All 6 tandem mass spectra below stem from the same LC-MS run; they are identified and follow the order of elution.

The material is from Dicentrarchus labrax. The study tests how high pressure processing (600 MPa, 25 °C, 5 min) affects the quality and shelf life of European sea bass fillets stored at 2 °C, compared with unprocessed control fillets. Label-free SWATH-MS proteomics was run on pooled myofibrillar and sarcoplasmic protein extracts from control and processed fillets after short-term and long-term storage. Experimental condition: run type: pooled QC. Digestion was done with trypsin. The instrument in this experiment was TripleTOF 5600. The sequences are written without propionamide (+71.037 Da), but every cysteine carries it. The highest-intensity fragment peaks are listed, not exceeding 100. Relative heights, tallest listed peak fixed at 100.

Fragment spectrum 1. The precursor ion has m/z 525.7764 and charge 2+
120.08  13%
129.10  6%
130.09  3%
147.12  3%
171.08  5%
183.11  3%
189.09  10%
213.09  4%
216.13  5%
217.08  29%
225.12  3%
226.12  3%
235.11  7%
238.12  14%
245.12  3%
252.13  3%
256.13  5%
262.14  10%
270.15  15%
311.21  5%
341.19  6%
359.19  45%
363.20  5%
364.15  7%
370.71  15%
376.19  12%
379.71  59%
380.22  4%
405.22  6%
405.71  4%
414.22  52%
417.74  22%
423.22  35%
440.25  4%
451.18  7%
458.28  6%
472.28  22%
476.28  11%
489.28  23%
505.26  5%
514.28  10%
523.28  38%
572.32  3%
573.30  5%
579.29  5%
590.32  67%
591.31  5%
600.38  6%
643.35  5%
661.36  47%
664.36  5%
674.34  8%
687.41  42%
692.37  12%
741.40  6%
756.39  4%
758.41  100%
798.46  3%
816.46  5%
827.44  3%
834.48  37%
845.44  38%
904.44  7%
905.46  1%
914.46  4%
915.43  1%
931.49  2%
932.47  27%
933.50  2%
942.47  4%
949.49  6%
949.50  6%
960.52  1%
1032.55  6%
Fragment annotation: 262.14: y2 +DK, 359.19: y3 +P, 472.28: y4 +L, 600.38: y5 +K, 687.41: y6 +S, 834.48: y7 +F, 417.74: y7^2+, 949.50: y8 +D, 217.08: b2 +TD, 364.15: b3 +F, 451.18: b4 +S, 579.29: b5 +K, 692.37: b6 +L, 904.44: b8 +PD, 129.10: y1-18, 130.09: y1-17, 341.19: y3-18, 816.46: y7-18, 931.49: y8-18, 932.47: y8-17, 674.34: b6-18, 189.09: a2, 363.20: int FSK, 120.08: Imm-F
Assignment: TDFSKLPDK
Reliability: 99%
Alternative assignments: none in contention
Mods: none; Calculated mass: 1049.5393 Da; Residues whose order the peaks leave open: none

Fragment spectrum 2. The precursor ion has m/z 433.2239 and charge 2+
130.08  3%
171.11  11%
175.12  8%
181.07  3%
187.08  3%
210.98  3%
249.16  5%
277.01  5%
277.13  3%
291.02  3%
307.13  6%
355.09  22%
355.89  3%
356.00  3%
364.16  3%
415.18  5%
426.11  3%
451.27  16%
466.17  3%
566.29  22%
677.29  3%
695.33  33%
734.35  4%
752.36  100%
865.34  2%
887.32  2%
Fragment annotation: 175.12: y1 +R, 451.27: y3 +YI, 566.29: y4 +D, 695.33: y5 +E, 752.36: y6 +G, 171.11: b2 +IG, 415.18: b4 +ED, 734.35: y6-18
Assignment: IGEDYIR
Reliability: 99%
Alternative assignments: none in contention
Mods: none; Calculated mass: 864.4341 Da; Species: Dicentrarchus labrax; Residues whose order the peaks leave open: Y5-I6

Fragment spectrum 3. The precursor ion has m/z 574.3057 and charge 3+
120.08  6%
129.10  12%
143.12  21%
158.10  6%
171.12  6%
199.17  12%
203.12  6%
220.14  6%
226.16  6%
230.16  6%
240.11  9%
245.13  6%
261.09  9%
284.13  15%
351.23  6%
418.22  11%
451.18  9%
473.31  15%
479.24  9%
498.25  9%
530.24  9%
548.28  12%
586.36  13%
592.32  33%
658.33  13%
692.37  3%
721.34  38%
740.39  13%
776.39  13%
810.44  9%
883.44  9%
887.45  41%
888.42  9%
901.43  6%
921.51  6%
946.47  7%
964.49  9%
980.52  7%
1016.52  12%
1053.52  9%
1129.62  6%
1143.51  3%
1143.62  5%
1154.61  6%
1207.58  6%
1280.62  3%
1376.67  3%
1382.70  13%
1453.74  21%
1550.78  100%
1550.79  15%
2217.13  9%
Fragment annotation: 586.36: y5, 810.44: y7 +SH, 1154.61: y10 +TNE, 1382.70: y12 +DI, 1453.74: y13 +A, 1550.79: y14 +P, 158.10: y1-17, 143.12: a2
Assignment: GLPADITNESHLNAIR
Reliability: 90%
Alternative assignments: none in contention
Mods: none; Calculated mass: 1719.8904 Da; Species: Dicentrarchus labrax; Residues whose order the peaks leave open: G1-L2, D5-I6, T7-E9, S10-H11, L12-R16

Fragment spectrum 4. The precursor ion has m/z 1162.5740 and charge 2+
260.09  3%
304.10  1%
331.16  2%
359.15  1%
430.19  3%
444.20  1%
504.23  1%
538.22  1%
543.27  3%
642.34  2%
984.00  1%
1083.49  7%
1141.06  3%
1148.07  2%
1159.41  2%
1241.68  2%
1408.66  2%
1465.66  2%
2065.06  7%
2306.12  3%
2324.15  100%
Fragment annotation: 1083.49: y10, 2065.06: y19, 260.09: b3 +SGD, 359.15: b4 +V, 430.19: b5 +A, 543.27: b6 +I, 642.34: b7 +V, 1241.68: b12, 504.23: y4-17, 1408.66: y12-17, 1465.66: y13-17, 331.16: a4, 2324.15: parent
Assignment: SGDVAIVVTGWRPGSGYTNTMR
Reliability: 90%
Alternative assignments: none in contention
Mods: none; Calculated mass: 2323.1379 Da; Residues whose order the peaks leave open: S1-D3, V8-R12, P13-R22

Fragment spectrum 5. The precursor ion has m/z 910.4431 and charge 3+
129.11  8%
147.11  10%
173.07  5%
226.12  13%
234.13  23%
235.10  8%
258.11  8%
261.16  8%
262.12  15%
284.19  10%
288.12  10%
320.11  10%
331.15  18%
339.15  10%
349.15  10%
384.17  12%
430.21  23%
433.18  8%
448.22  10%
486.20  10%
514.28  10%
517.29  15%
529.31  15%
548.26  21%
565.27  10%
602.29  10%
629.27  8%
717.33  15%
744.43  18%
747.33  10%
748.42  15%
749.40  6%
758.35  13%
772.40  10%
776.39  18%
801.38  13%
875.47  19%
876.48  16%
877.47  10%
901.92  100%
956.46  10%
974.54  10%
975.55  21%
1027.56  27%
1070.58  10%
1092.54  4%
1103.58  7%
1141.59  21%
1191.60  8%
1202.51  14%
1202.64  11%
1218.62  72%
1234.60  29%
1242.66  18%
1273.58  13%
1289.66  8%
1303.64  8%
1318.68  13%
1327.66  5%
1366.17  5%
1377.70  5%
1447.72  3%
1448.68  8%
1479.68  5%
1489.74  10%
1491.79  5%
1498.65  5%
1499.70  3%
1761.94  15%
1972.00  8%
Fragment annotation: 147.11: y1 +K, 261.16: y2 +N, 548.26: y5 +GTE, 776.39: y7 +LD, 1141.59: y19^2+, 1234.60: y21^2+ +SV, 262.12: b2 +NF, 349.15: b3 +S, 448.22: b4 +V, 1289.66: b11, 331.15: b3-18, 430.21: b4-18, 234.13: a2, 288.12: int GTE
Assignment: NFSVVEQEKIDKFM(+15.99)LELDGTENK
Reliability: 90%
Alternative assignments: none in contention
Mods: oxidation on M14; Calculated mass: 2728.3266 Da; Residues whose order the peaks leave open: N1-F2, V5-D11, K12-E16, L17-D18, G19-E21

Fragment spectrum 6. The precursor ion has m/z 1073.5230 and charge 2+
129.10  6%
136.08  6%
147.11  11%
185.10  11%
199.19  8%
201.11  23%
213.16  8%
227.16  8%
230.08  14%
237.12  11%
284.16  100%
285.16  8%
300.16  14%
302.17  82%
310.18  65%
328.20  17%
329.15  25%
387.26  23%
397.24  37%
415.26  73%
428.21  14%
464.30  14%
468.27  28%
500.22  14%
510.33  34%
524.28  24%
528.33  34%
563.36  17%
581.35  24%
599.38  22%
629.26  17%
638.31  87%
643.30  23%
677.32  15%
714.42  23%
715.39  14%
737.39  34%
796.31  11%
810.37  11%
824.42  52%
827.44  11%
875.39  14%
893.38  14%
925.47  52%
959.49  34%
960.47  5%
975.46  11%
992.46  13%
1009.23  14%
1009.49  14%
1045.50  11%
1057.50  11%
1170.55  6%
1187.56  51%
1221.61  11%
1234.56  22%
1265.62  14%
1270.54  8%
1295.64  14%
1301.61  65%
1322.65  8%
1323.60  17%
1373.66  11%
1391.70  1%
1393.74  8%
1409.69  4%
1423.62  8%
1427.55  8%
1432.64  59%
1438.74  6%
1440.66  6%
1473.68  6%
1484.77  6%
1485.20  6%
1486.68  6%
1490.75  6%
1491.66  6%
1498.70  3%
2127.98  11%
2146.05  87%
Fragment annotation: 147.11: y1 +K, 310.18: y2 +Y, 524.28: y4 +DV, 638.31: y5 +N, 737.39: y6 +V, 824.42: y7 +S, 925.47: y8 +T, 1187.56: y10 +DF, 1301.61: y11 +N, 1432.64: y12 +M, 302.17: b3 +TTV, 415.26: b4 +L, 528.33: b5 +L, 599.38: b6 +A, 714.42: b7 +D, 959.49: b9 +MN, 1221.61: b11 +DF, 1322.65: b12 +T, 1409.69: b13 +S, 1170.55: y10-17, 284.16: b3-18, 397.24: b4-18, 510.33: b5-18, 827.44: b8-18, 1057.50: b10-17, 1490.75: b14-18, 2146.05: parent, 213.16: int VL, 300.16: int LAD, 329.15: int VND, 428.21: int VNDV
Assignment: TTVLLADMNDFTSVNDVYK
Reliability: 99%
Alternative assignments: none in contention
Mods: none; Calculated mass: 2145.0300 Da; Species: Dicentrarchus labrax; Residues whose order the peaks leave open: T1-V3, D10-F11, D16-V17